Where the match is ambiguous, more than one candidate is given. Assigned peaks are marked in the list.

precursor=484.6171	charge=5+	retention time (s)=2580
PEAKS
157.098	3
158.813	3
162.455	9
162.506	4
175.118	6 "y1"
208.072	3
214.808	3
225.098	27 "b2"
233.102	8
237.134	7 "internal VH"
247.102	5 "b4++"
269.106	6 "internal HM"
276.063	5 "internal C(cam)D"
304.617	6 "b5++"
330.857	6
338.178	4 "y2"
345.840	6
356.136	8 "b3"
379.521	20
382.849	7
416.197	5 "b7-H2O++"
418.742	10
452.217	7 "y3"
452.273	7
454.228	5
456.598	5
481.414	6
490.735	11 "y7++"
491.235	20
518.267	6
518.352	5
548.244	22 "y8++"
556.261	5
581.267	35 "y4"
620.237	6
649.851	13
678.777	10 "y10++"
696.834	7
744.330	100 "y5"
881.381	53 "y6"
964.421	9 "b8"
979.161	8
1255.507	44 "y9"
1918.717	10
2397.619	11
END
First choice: SHMHDLKDVTC(cam)DVHYENYR [99%]
PTMs: carbamidomethylation on C11 | Elemental formula: C102H151N31O34S2 | Explained intensity: 65% | Bond coverage: 15 of 18 | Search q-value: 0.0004 | Observed mass: 2418.049 Da

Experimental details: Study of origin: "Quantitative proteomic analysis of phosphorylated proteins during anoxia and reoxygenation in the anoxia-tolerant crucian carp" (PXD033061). Sample origin: Carassius carassius. The sample: material: brain; extract: phosphopeptides (TiO2 enrichment). The peptides result from digestion with trypsin. Acquired on Q Exactive.